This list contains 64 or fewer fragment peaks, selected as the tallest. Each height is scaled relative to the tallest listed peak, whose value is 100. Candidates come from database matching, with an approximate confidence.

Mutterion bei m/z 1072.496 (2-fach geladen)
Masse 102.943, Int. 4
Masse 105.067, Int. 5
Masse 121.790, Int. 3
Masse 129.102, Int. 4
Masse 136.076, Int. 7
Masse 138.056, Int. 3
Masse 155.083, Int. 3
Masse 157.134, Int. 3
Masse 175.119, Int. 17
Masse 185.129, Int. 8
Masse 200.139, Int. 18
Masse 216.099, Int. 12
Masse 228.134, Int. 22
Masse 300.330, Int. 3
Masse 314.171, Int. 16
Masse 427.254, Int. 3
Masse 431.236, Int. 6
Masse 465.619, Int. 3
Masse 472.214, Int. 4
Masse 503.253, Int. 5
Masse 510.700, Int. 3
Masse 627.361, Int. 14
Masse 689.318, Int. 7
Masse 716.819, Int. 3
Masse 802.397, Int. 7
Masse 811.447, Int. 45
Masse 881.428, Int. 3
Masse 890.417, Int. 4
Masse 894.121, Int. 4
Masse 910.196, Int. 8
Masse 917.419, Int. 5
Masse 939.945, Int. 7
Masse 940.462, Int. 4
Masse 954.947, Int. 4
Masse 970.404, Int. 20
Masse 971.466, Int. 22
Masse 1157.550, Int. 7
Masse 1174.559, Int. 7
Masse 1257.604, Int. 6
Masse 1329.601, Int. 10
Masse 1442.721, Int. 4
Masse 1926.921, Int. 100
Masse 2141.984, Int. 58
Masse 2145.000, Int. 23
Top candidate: NIEESELGDWC[Carbamidomethyl]PSPVQQR (90%)
Modifications: carbamidomethylation on C11; Elemental formula: C90H138N26O33S; Theoretical neutral mass: 2142.9640 Da; Explained intensity: 35%; Bond coverage: 8 of 17; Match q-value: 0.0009; Observed mass: 2142.977 Da; Order not shown by the fragments: N1-I2, E3-L7, G8-D9, P12-S13, P14-V15
Ion assignments: {"y1": 175.119, "a2": 200.139, "b2": 228.134, "y3": 431.236, "y5": 627.361, "y7": 811.447, "b9-NH3": 970.404, "y8": 971.466, "y9": 1157.550, "y11": 1329.601}

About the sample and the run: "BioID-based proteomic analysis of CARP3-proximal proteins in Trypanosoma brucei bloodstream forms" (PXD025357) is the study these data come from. The sample analysed here came from Trypanosoma brucei. Recorded for this sample: material: cells; time: bloodstream form. Enzyme: trypsin. Instrument: Q Exactive. The software merged each recognised isotope cluster into one peak at charge 1.